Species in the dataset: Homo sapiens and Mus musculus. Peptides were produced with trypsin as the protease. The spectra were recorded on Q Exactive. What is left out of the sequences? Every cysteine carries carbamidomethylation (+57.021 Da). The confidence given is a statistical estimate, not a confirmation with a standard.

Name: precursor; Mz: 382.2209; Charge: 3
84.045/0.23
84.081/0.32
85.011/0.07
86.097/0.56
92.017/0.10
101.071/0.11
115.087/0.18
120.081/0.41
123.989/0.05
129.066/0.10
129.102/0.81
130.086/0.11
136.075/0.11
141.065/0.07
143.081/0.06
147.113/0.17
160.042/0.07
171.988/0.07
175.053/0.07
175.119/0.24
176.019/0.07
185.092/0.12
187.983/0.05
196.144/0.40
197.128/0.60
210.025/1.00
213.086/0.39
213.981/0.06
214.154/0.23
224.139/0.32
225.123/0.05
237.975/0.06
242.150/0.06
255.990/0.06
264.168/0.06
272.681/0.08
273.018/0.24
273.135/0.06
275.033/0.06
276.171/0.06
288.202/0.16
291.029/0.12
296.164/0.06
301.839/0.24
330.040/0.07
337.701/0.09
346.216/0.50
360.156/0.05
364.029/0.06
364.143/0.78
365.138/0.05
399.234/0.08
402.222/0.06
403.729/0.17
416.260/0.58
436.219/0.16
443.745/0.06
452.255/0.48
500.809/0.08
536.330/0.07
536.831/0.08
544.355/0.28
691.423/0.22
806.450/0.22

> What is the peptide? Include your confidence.
QLPDFKQIR
Estimated probability: 0.99

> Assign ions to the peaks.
[(416.260, "y_3"), (86.097, "immonium L/I"), (346.216, "y_5(2+)"), (452.255, "y_7(2+)"), (120.081, "immonium F"), (213.086, "internal PD"), (224.139, "b_2-H2O"), (84.081, "immonium K-NH3"), (544.355, "y_4"), (301.839, "y_7(3+)"), (175.119, "y_1"), (214.154, "a_2"), (84.045, "immonium Q-NH3"), (691.423, "y_5"), (806.450, "y_6"), (403.729, "y_6(2+)"), (288.202, "y_2"), (436.219, "b_4-H2O"), (185.092, "internal PD-CO"), (101.071, "a_1"), (337.701, "y_5-NH3(2+)"), (272.681, "y_4(2+)"), (399.234, "y_3-NH3"), (264.168, "y_4-NH3(2+)"), (276.171, "internal FK"), (242.150, "b_2"), (443.745, "y_7-NH3(2+)"), (360.156, "internal PDF"), (225.123, "b_2-NH3")]